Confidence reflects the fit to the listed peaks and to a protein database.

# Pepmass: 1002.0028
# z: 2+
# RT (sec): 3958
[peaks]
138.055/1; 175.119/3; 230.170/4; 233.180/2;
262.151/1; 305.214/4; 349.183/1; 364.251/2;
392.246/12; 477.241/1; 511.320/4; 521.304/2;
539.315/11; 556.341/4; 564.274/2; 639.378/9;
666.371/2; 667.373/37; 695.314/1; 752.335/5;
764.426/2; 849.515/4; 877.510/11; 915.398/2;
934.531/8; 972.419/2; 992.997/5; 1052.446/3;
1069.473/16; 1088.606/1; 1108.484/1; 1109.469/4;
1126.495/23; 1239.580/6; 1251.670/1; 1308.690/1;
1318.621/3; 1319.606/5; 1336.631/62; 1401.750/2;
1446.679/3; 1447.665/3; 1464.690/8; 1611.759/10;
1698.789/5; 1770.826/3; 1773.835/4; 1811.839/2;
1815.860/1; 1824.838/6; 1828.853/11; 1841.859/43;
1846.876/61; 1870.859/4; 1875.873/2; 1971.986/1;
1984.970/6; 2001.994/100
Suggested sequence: [+304.2071]-SFQPLGPGYGMSQSSR - secure
PTMs: a TMTpro tag on the N-terminus
Molecular formula: C81[13C]7H136N22[15N]2O27S
Calculated monoisotopic mass: 2001.9903 Da
Error: +0.4 ppm
Matched intensity: 52%
Species: Rattus norvegicus
Order taken from the database: none
Peak identities: y1 at 175.119, y2 at 262.151, tag ion at 305.214, y3 at 349.183, a1 at 364.251, b1 at 392.246, y4 at 477.241, a2 at 511.320, b2-H2O at 521.304, b2 at 539.315, y5 at 564.274, a3 at 639.378, b3 at 667.373, y6 at 695.314, y7 at 752.335, b4 at 764.426, a5 at 849.515, b5 at 877.510, y8 at 915.398, b6 at 934.531, y9 at 972.419, prec-H2O(2+) at 992.997, y10-NH3 at 1052.446, y10 at 1069.473, b8 at 1088.606, y11-H2O at 1108.484, y11-NH3 at 1109.469, y11 at 1126.495, y12 at 1239.580, b9 at 1251.670, b10 at 1308.690, y13-H2O at 1318.621, y13-NH3 at 1319.606, y13 at 1336.631, y14-H2O at 1446.679, y14-NH3 at 1447.665, y14 at 1464.690, y15 at 1611.759

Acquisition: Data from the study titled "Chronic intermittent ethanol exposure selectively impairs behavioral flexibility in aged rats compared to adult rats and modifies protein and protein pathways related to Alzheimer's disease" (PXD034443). This one is from Rattus norvegicus. Proteins were subjected to digestion with trypsin. What were the spectra measured on? Q Exactive HF.